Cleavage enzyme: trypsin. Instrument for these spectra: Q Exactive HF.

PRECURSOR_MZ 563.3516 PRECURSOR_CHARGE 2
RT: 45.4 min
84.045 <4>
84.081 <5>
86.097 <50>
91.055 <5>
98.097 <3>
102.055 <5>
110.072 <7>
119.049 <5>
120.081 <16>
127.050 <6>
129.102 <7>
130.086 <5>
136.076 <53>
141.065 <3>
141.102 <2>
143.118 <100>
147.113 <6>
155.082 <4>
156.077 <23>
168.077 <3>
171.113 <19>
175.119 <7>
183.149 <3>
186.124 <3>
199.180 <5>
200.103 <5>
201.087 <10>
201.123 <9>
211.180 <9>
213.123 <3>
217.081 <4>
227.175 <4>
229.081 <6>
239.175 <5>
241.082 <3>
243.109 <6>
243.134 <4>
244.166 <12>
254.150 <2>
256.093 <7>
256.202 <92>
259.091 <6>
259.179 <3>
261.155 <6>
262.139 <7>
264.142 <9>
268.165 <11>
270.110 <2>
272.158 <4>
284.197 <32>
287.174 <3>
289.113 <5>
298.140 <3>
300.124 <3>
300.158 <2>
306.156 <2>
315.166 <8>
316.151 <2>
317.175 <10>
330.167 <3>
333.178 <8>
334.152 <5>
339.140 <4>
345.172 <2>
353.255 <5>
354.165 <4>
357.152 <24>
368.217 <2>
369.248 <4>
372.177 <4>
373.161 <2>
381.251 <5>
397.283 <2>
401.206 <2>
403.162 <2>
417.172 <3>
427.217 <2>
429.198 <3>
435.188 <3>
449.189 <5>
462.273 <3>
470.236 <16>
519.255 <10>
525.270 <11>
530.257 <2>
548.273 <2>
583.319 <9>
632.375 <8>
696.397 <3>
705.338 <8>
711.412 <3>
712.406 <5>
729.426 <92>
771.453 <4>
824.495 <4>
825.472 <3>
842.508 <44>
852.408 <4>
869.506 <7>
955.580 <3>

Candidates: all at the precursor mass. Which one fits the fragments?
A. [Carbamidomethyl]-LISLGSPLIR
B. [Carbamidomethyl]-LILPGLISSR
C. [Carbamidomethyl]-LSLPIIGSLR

Answer: B

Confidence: high
Matched peaks: y1 (175.12), y6 (632.38), y7 (729.43), y8 (842.51), b1 (171.11), b2 (284.20), b3 (397.28), y7-H2O (711.41), y7-NH3 (712.41), y8-H2O (824.50), a1 (143.12), a2 (256.20), PG internal (155.08), IL-CO internal (199.18), IS internal (201.12), IL internal (227.18), LPG internal (268.17), ILPG internal (381.25), L/I immonium (86.10)